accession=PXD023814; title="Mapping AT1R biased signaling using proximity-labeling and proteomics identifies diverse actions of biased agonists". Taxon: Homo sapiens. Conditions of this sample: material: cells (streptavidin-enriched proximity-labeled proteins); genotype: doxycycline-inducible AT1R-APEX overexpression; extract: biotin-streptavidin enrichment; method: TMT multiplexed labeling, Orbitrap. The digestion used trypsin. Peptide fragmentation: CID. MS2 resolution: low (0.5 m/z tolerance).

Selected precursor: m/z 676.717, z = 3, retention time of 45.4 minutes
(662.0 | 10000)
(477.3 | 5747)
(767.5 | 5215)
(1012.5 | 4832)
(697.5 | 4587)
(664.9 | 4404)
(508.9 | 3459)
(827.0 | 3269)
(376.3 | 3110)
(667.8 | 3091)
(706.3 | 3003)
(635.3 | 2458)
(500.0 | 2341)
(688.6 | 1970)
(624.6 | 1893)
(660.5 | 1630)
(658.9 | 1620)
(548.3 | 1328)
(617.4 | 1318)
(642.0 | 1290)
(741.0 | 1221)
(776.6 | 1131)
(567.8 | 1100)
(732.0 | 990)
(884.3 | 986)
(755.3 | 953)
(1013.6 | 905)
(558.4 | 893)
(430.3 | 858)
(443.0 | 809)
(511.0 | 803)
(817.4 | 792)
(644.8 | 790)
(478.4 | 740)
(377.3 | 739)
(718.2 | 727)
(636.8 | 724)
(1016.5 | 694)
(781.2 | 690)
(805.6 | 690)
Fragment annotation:
  376.3 y1
  377.3 y1 iso1
  430.3 b2
  477.3 y2
  478.4 y2 iso1
  508.9 y8(2+)
  548.3 y3
  617.4 y4-18
  635.3 y4
  662.0 b10(2+)
  697.5 b11(2+)
  706.3 y5
  732.0 b12-18(2+)
  741.0 b12(2+)
  755.3 b5
  767.5 b13-18(2+)
  776.6 b13(2+)
  805.6 y6
  827.0 b14(2+)
  884.3 b6
  1012.5 b7
  1013.6 b7 iso1
  1016.5 y8
Likeliest peptide: (tmt)-SIPDIEQPNVASATK(tmt) (prob. 0.99)
Backbone bonds with an ion: 10 of 14
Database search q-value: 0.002
Source protein: Arrestin domain-containing protein 1 (ARRDC1, Q8N5I2)
Order not shown by the fragments: S1-I2, P3-I5, P8-N9